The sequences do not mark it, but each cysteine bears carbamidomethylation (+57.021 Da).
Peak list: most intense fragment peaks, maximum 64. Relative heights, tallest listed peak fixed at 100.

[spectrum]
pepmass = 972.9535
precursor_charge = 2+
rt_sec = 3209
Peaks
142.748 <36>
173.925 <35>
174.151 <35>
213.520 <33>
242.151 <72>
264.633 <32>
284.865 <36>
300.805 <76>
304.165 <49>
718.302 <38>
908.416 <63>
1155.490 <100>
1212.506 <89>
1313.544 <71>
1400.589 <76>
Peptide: LQGFVSTGPPQDSGHSGHH
Conf.: probable
Other possibilities: -
Monoisotopic mass: 1943.8874 Da; Share of listed intensity explained: 59%; Neutral mass: 1943.892 Da; Order taken from the database: L1-Q2, G3-V5, P9-D12, S13-H19
Interpreted peaks:
* 242.15 = b2
* 304.17 = internal-GFV
* 718.30 = y7
* 1155.49 = y11
* 1212.51 = y12
* 1313.54 = y13
* 1400.59 = y14

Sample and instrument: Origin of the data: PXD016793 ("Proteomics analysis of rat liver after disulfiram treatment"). The sample comes from Rattus norvegicus. Sample details: strain: Sprague-Dawley; material: liver; treatment: disulfiram; dose: 100 mg/kg body weight; medium: standard diet; time: 12 weeks. Cleavage enzyme: trypsin. Peptides were fragmented with HCD and the spectra were recorded on Q Exactive.